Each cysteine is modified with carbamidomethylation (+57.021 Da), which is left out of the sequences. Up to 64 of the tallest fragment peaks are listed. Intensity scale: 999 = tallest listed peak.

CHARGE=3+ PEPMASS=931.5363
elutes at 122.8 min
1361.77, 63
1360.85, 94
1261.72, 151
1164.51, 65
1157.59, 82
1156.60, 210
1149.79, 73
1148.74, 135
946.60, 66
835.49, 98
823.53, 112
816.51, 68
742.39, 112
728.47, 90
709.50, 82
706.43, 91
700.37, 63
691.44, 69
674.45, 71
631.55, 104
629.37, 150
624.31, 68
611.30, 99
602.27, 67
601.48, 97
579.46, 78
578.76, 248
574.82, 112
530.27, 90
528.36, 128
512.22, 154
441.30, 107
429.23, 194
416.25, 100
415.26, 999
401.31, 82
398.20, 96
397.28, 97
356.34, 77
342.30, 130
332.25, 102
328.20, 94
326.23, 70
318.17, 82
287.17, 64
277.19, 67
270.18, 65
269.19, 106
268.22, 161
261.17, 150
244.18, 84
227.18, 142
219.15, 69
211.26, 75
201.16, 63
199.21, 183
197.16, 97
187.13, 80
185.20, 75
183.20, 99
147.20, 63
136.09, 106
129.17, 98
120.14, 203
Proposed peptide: LIDVLLRPEVLVFEPLW(+31.99)TVIPGNK
Posterior probability: 0.85
Other possibilities: n/a
PTMs: dioxidation on W17
Precursor error: -0.6 ppm
Matched intensity: 54%
Cleavages seen: 17 of 23
Observed mass: 2791.587 Da
Order not fixed by the main ion series: P8-V10, F13-E14, T18-V19
Marked peaks:
415.26 y4
1156.60 y10
120.14 F immonium
199.21 a2
1261.72 b11
261.17 y2
227.18 b2
1148.74 b10
342.30 b3
528.36 y5
574.82 b10 2+
823.53 b7
441.30 b4
631.55 b11 2+
416.25 y4 M+1
129.17 y1-H2O
397.28 y4-H2O
1360.85 b12
530.27 y9 2+
728.47 y7
244.18 y2-NH3
318.17 y3
709.50 y18 3+
1157.59 y10 M+1
1149.79 b10 M+1
946.60 y8
1361.77 b12 M+1
147.20 y1

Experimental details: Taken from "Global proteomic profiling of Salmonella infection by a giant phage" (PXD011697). Sample conditions: organism: Salmonella enterica serovar Typhimurium; material: cells; medium: M9CA medium with glucose. For digestion, trypsin was used. Acquisition instrument: Orbitrap Fusion Lumos. MS2 resolution: low (0.5 m/z tolerance).